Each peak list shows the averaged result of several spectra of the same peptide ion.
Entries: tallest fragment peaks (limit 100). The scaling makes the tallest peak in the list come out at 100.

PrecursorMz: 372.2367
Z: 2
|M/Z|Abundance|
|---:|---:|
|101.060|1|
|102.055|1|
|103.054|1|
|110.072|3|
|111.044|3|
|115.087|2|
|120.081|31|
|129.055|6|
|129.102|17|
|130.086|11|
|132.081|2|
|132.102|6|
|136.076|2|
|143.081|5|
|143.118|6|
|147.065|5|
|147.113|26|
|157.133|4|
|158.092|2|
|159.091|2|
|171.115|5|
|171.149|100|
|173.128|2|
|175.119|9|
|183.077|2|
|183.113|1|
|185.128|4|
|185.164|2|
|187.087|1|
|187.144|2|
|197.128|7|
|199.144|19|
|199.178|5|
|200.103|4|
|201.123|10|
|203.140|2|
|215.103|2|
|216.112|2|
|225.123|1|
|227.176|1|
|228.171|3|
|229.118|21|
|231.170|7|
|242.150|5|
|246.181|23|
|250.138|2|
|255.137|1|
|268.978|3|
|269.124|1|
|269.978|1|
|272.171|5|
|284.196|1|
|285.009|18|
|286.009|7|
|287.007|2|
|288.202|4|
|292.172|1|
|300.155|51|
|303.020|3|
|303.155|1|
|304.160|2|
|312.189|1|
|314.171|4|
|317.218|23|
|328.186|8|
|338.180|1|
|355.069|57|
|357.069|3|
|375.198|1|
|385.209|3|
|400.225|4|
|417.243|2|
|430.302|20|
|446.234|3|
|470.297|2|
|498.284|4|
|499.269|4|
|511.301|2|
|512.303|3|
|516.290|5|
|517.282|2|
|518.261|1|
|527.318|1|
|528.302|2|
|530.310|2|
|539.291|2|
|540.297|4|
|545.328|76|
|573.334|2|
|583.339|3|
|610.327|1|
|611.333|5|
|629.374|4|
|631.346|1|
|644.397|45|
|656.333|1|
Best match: VVDIAVK - 0.99
PTMs: none; Calculated mass: 742.4589 Da; Matched intensity: 62%; Cleavages seen: 6 of 6; Residues whose order the peaks leave open: none
Labelled peaks: a2 = 171.149; y5 = 545.328; int DIA = 300.155; y6 = 644.397; y1 = 147.113; y2 = 246.181; y3 = 317.218; int DI = 229.118; y4 = 430.302; b2 = 199.144; y1-H2O = 129.102; y1-NH3 = 130.086; int DI-CO = 201.123; int VDI = 328.186; int AV-CO = 143.118; int AV = 171.115; b3 = 314.171; int IA = 185.128; int IA-CO = 157.133; y2-H2O = 228.171; int VD = 215.103; y5-NH3 = 528.302; int IAV = 284.196; y5-H2O = 527.318

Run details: The sample was taken from Escherichia coli. MS2 fragmentation method: HCD.